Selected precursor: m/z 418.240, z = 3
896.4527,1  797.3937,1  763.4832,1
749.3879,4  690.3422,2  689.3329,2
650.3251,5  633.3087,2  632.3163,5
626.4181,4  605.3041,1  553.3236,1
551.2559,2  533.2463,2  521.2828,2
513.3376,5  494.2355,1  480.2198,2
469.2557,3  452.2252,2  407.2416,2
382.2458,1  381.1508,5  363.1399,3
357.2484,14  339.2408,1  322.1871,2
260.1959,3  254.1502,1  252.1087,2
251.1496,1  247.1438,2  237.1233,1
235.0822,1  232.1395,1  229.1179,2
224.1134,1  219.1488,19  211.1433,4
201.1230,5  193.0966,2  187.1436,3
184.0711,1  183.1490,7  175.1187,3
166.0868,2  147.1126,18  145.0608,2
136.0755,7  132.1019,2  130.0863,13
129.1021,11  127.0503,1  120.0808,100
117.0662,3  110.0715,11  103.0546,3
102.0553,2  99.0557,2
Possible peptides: {"FVENHIGVPIK": 0.99}
Modified residues: none | Explained intensity: 79% | Bonds covered: 9 of 10 | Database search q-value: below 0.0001 | Species: Danio rerio | Observed mass: 1251.698 Da | Residues whose order the peaks leave open: E3-N4
Peak labels: 102.0553 -> immonium E, 110.0715 -> immonium H, 120.0808 -> immonium F, 129.1021 -> y1-H2O+, 130.0863 -> y1-NH3+, 147.1126 -> y1+, 183.1490 -> internal PI-CO, 201.1230 -> internal VE-CO, 211.1433 -> internal PI, 219.1488 -> a2+, 224.1134 -> internal NH-CO, 229.1179 -> internal VE, 247.1438 -> b2+, 251.1496 -> internal HI, 252.1087 -> internal NH, 254.1502 -> internal GVP, 260.1959 -> y2+, 339.2408 -> y3-H2O+, 357.2484 -> y3+, 363.1399 -> internal ENH-H2O, 381.1508 -> internal ENH, 382.2458 -> y7++, 407.2416 -> internal HIGV, 480.2198 -> internal VENH, 494.2355 -> internal ENHI, 513.3376 -> y5+, 553.3236 -> y10++, 626.4181 -> y6+, 763.4832 -> y7+, 797.3937 -> b7+, 896.4527 -> b8+

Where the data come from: The sample material stems from Danio rerio. Conditions of this sample: material: whole larvae; time: 6 days post fertilization. Protease for the digest: trypsin. Acquisition instrument: Q Exactive.